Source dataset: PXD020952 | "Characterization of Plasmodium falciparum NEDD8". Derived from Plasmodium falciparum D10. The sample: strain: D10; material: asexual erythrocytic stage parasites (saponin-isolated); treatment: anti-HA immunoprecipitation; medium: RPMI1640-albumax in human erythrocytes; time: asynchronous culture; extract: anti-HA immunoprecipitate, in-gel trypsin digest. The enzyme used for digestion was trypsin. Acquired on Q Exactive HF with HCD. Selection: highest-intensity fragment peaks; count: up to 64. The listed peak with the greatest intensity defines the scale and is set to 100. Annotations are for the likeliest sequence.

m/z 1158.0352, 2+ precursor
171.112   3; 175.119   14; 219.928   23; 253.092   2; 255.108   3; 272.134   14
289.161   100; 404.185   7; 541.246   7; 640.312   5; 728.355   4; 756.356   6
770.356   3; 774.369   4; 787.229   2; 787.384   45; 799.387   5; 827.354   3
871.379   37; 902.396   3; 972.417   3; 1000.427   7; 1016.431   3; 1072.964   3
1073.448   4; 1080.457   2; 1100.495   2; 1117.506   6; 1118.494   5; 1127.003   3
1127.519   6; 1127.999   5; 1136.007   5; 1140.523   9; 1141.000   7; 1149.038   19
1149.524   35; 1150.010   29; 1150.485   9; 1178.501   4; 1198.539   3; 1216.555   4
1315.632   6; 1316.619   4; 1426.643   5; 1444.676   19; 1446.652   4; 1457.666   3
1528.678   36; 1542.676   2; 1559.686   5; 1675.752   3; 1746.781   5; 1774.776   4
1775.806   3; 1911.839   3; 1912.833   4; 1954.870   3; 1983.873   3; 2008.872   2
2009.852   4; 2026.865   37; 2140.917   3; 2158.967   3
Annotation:
mz,ion
175.119,y1 +R
289.161,y2 +N
404.185,y3 +D
541.246,y4 +H
640.312,y5 +V
787.384,y6 +F
902.396,y7 +D
1117.506,y9 +SQ
1216.555,y10 +V
1315.632,y11 +V
1444.676,y12 +E
1559.686,y13 +D
1016.431,y17^2
1072.964,y18^2 +L
171.112,b2 +GI
756.356,b7
871.379,b8 +D
1000.427,b9 +E
1198.539,b11 +VV
1528.678,b14 +SQD
1675.752,b15 +F
1911.839,b17 +VH
2026.865,b18 +D
2140.917,b19 +N
272.134,y2-NH3
770.356,y6-NH3
1100.495,y9-NH3
1426.643,y12-H2O
1542.676,y13-NH3
2008.872,b18-H2O
2009.852,b18-NH3
728.355,a7
972.417,a9
1149.038,p-H2O^2
1149.524,p-NH3^2
253.092,internal-HD
1912.833,b17 M+1
Match: GILGYTEDEVVSQDFVHDNR and a sodium ion in place of a proton (+21.982 Da), position not fixed by the fragments
Confidence: high, 90%
Also possible: n/a